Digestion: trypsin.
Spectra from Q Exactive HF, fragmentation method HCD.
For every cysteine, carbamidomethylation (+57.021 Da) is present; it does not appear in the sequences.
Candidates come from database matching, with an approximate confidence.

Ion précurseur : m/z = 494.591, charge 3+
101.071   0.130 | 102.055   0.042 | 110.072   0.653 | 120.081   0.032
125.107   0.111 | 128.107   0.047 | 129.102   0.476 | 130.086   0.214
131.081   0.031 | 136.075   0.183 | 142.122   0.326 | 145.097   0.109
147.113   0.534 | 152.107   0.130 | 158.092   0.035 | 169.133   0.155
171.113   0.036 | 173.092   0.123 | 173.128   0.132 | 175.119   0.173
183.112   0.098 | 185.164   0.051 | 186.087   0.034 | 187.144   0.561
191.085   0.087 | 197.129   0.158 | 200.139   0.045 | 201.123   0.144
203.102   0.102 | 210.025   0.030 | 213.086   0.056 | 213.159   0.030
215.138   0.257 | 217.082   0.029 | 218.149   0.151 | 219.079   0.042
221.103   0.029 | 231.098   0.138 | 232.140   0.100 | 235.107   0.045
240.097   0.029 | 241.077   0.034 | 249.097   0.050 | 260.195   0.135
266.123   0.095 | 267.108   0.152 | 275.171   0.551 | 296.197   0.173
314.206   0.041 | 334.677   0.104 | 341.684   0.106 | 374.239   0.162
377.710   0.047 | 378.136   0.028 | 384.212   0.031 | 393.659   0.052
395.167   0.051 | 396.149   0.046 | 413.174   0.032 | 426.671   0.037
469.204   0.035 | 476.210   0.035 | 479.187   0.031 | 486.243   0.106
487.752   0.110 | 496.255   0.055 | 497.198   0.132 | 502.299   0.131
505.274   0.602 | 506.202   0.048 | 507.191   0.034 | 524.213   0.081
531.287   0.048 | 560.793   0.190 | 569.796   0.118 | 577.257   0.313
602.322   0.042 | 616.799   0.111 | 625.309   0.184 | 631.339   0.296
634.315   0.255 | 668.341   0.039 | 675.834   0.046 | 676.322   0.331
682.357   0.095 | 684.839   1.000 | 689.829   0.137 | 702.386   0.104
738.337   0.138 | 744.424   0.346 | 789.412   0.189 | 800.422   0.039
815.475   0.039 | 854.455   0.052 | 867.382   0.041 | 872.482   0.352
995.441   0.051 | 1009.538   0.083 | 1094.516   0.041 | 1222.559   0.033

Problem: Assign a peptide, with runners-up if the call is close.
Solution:
- LTEEQAKKTYDR, probability 0.98

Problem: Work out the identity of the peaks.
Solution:
- 101.071: imm Q
- 102.055: imm E
- 136.075: imm Y
- 158.092: y1-NH3
- 175.119: y1
- 187.144: a2
- 197.129: b2-H2O
- 215.138: b2
- 341.684: y5(2+)
- 505.274: y8(2+)
- 560.793: y9-H2O(2+)
- 569.796: y9(2+)
- 625.309: y10-H2O(2+)
- 634.315: y10(2+)
- 675.834: y11-H2O(2+)
- 676.322: y11-NH3(2+)
- 682.357: y5
- 684.839: y11(2+)
- 800.422: b7
- 1009.538: y8

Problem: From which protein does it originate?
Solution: Disks large homolog 2 (DLG2, Q15700), residues 811 to 822.

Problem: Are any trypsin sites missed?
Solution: Yes; the enzyme missed 2, after K7 and K8.

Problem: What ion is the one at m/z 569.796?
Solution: What appears at m/z 569.796 is y9(2+), namely the last 9 residues (EQAKKTYDR), charge 2+.